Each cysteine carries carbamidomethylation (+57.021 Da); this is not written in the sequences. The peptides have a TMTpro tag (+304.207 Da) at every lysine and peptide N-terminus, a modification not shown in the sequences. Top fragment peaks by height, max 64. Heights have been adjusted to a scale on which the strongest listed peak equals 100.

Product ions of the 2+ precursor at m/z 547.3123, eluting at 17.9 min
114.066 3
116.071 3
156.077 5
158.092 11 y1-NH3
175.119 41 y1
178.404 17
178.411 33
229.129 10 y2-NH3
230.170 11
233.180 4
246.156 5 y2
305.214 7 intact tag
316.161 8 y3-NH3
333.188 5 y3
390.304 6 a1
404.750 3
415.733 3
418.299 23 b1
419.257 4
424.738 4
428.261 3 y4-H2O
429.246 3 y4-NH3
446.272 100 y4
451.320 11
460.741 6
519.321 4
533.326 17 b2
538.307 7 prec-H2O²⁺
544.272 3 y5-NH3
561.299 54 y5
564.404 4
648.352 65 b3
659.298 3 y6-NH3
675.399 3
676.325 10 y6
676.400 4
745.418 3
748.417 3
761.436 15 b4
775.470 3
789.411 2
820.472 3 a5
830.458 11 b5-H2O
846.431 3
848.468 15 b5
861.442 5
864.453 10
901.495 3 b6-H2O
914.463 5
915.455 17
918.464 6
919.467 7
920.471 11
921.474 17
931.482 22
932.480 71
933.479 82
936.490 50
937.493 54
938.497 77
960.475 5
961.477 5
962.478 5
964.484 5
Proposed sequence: IDDLSAR
Probability correct: 99%
Mods: only the fixed ones
Chemical formula: C40[13C]7H81N11[15N]2O16
Precursor mass error: +0.1 ppm
Explained intensity: 42%
Bonds covered: 6 of 6
From protein: Semaphorin-4D (SEMA4D, Q92854)
Species: Homo sapiens

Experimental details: Species: Homo sapiens. enzyme=trypsin. Mass spectrometer Orbitrap Fusion Lumos, fragmentation HCD.